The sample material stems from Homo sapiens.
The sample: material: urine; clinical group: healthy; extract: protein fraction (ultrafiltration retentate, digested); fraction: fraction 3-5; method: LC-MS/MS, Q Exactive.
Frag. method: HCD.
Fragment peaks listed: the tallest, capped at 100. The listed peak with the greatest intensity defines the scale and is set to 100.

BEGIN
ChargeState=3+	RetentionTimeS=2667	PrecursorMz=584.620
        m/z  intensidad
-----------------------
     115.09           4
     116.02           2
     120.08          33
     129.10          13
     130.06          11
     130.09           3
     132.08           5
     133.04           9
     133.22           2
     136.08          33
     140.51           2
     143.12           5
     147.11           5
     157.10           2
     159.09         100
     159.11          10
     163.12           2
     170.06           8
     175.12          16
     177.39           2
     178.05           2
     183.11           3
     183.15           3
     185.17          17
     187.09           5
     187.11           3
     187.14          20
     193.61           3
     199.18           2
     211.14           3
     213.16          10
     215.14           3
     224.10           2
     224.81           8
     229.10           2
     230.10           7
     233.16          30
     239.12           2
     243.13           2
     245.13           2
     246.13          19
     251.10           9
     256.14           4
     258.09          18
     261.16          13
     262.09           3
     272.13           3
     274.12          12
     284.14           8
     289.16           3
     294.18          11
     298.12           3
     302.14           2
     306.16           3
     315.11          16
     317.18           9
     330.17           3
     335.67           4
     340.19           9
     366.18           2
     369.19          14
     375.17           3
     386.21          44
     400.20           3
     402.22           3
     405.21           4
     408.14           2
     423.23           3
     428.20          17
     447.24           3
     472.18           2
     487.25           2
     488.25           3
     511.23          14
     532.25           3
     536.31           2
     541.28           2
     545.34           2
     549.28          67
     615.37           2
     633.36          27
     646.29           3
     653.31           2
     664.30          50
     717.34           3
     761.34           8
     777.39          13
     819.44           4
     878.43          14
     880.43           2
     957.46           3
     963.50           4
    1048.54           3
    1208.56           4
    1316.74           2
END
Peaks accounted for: 159.09 (W immonium), 549.28 (y4), 664.30 (y5), 386.21 (y3), 136.08 (Y immonium), 120.08 (F immonium), 233.16 (a2), 187.14 (LT-CO internal), 258.09 (PC[+57.0215] internal), 428.20 (PC[+57.0215]GL internal), 175.12 (y1), 315.11 (PC[+57.0215]G internal), 878.43 (y7), 369.19 (y3-NH3), 261.16 (b2), 777.39 (y6), 133.04 (C(cam) immonium), 761.34 (b6), 284.14 (WP internal), 230.10 (PC[+57.0215]-CO internal), 256.14 (WP-CO internal), 1208.56 (y10), 1048.54 (y9), 215.14 (LT internal), 532.25 (y4-NH3), 447.24 (b3), 193.61 (y3(2+)), 289.16 (y2), 646.29 (y5-H2O), 272.13 (y2-NH3), 957.46 (b8-H2O), 330.17 (TID internal), 653.31 (y11(2+)), 487.25 (y8-H2O(2+))
Interpretation: IFWPC[+57.0215]GLTIDYPNR (confidence 0.90)
Modified residues: carbamidomethylation on C5
Molecular formula: C82H118N20O21S
Species: Homo sapiens
Precursor neutral mass: 1750.838 Da